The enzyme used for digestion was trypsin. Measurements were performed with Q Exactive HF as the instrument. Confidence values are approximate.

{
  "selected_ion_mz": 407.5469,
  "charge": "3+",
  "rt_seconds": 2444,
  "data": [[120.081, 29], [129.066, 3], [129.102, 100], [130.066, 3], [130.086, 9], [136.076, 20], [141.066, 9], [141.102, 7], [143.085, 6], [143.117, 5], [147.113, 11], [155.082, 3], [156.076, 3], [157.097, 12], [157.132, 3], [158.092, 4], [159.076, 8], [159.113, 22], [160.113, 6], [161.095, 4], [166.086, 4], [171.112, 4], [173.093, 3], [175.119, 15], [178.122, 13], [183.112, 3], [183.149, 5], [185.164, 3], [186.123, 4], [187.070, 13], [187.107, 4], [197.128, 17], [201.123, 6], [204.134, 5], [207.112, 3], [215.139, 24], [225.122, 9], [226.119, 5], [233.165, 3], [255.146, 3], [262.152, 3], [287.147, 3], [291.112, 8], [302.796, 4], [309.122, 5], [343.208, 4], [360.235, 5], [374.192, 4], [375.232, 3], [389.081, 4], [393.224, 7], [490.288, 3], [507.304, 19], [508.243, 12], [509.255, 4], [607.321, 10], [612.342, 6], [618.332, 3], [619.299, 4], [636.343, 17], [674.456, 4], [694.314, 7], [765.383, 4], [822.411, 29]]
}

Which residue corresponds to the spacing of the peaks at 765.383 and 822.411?
Here the gap is 57.028, a match for glycine (G) with its residue mass of 57.021.

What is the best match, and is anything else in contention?
  GVELGEEFRGK [high, 99%]

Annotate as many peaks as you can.
ion	m/z
y1	147.113
y2	204.134
y3	360.235
y4	507.304
y5	636.343
y6	765.383
y7	822.411
b2	157.097
b9++	509.255
y1-NH3	130.086
y2-H2O	186.123
y2-NH3	187.107
y3-NH3	343.208
y5-H2O	618.332
y6-H2O++	374.192
a2	129.102
internal LG-CO	143.117
internal GE-CO	159.076
internal LG	171.112
internal GE	187.070
immonium F	120.081

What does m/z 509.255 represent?
The signal at m/z 509.255 corresponds to b9++, namely the first 9 residues (GVELGEEFR), charge 2+.

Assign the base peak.
m/z 129.102 is labelled a2, which refers to the first 2 residues (GV), charge 1+, minus CO.

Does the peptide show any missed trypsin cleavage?
1 altogether: after R9.